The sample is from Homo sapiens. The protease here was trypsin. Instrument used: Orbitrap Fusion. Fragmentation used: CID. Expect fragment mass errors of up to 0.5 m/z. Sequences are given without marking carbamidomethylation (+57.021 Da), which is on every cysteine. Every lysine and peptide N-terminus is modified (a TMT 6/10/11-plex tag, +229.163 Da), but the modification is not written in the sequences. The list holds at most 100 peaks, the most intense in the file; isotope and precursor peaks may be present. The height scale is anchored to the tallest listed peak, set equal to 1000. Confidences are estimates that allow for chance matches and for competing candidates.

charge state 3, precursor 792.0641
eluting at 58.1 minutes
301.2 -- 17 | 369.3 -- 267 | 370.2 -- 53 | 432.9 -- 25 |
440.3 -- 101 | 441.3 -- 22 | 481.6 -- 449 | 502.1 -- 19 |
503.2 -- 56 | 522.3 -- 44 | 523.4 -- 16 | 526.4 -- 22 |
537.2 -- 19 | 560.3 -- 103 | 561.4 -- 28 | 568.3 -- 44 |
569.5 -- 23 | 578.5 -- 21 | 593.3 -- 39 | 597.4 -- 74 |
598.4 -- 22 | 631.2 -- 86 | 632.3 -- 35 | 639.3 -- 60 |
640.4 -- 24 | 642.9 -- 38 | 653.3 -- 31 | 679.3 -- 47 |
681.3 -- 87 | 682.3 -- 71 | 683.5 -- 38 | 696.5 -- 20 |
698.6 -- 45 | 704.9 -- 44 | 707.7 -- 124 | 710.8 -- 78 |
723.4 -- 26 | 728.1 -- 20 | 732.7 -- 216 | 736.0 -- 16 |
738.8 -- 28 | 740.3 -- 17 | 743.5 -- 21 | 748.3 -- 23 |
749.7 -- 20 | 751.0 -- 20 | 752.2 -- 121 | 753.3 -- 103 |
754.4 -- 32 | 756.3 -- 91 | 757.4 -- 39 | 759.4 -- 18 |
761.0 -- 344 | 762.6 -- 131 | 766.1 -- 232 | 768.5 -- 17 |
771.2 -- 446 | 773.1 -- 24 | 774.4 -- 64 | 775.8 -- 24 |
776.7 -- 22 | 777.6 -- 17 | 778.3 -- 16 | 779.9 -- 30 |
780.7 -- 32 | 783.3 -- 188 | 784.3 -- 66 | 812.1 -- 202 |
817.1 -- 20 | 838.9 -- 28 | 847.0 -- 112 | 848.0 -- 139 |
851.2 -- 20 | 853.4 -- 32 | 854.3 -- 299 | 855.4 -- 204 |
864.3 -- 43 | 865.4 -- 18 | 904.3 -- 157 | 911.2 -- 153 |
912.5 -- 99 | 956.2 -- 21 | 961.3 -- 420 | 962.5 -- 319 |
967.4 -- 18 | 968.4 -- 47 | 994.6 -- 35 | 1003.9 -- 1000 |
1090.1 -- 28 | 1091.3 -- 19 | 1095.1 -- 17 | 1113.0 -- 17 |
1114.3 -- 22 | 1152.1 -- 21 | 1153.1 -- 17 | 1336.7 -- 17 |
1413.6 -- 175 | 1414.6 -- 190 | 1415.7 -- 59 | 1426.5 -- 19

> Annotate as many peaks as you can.
y(3)+ +PPR 369.3, y(4)+ +A 440.3, y(5)+ +Q 568.3, y(6)+ +A 639.3, y(8)+ +PQ 864.3, y(9)+ +P 961.3, y(9)++ 481.6, y(13)++ 732.7, y(14)++ +G 761.0, b(5)+ 783.3, b(6)+ +A 854.3, b(7)+ +G 911.2, b(10)++ +PM(+15.99)E 642.9, b(11)+ +E 1413.6, b(11)++ 707.7, b(12)++ +P 756.3, b(15)++ +PQA 904.3, b(17)++ +QA 1003.9, y(14)-NH3++ or y(14)-H2O++ 752.2, y(4)+ isotope 441.3, y(6)+ isotope 640.4, b(5)+ isotope 784.3, b(6)+ isotope 855.4, y(8)+ isotope 865.4, y(9)+ isotope 962.5, b(11)+ isotope 1414.6

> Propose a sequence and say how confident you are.
APQAWAGPM(+15.99)EEPPQAQAPPR (high, 95%)

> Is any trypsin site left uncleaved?
The peptide contains none.

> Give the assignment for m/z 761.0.
That's y(14)++ at m/z 761.0, in other words the last 14 residues (GPMEEPPQAQAPPR), charge 2+.